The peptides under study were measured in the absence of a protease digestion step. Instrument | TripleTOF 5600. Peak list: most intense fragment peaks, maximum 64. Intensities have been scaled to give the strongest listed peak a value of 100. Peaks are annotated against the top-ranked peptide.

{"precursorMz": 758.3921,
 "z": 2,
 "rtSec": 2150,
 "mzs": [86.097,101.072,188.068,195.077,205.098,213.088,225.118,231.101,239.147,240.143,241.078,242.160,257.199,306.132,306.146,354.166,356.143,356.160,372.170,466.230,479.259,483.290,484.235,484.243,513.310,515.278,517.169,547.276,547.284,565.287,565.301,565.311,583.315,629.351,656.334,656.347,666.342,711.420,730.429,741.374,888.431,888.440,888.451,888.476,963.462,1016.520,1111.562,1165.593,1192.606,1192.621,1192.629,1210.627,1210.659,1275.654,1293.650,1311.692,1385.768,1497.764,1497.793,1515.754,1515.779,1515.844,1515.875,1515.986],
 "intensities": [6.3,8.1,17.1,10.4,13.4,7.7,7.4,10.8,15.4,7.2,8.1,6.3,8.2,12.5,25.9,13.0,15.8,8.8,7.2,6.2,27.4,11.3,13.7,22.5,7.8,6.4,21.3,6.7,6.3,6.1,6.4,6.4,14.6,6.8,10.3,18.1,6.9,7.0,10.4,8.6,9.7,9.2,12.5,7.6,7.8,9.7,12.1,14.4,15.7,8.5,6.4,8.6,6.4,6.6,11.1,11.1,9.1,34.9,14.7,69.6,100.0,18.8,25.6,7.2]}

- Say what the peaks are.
  y1 at 205.10; y2 at 306.15; y7 at 888.45; y10++ at 629.35; b3 at 372.17; b9 at 1111.56; b10 at 1210.63; b11 at 1311.69; b11++ at 656.35; b2-H2O at 241.08; b3-H2O at 354.17; b9-H2O++ at 547.28; b10-H2O at 1192.62; b11-H2O at 1293.65; a2 at 231.10; precursor at 1515.78; internal KPEE at 484.24; internal PEEKV at 583.32; immonium L/I at 86.10; immonium Q at 101.07

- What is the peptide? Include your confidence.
  EEIQKPEEKVTW
Chance of being right: 0.99
Other candidates: n/a

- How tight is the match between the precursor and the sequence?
  The computed m/z is 758.3881; the error is therefore +5.3 ppm.

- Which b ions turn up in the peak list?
  b3, b9, b10 and b11.